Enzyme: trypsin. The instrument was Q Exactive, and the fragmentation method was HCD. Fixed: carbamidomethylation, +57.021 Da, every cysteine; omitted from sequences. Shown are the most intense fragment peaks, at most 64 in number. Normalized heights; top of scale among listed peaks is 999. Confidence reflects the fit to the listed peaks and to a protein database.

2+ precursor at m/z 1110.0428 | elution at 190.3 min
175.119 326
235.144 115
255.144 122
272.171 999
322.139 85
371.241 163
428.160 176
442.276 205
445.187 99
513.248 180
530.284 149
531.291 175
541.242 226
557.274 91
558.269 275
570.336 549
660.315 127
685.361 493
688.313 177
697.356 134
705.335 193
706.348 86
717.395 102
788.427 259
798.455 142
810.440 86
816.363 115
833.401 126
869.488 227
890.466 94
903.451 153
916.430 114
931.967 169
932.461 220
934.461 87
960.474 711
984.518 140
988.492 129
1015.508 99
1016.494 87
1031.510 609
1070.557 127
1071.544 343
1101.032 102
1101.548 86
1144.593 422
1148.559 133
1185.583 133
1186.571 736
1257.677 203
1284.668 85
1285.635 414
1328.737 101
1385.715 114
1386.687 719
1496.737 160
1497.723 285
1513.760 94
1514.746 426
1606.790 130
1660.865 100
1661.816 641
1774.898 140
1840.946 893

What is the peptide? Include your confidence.
* AAGMNLFQTVDSDALN(deam)QAVPR	98%

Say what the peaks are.
y1 at 175.119, y2-NH3 at 255.144, y2 at 272.171, y3 at 371.241, b5-NH3 at 428.160, y4 at 442.276, b5 at 445.187, b6-NH3 at 541.242, b6 at 558.269, y5 at 570.336, y6 at 685.361, b7-NH3 at 688.313, b7 at 705.335, y7 at 798.455, b8-NH3 at 816.363, b8 at 833.401, y8 at 869.488, b9-H2O at 916.430, b9 at 934.461, y9 at 984.518, b10-H2O at 1015.508, b10-NH3 at 1016.494, y10 at 1071.544, prec-H2O^2 at 1101.032, prec-NH3^2 at 1101.548, b11 at 1148.559, y11 at 1186.571, y12 at 1285.635, y13 at 1386.687, y14-H2O at 1496.737, y14-NH3 at 1497.723, y14 at 1514.746, y15 at 1661.816, y16 at 1774.898

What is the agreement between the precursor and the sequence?
Theory gives m/z 1110.0417; the error is then +1.0 ppm.

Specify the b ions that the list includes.
b5, b6, b7, b8, b9 and b11.

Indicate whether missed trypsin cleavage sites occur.
No missed sites.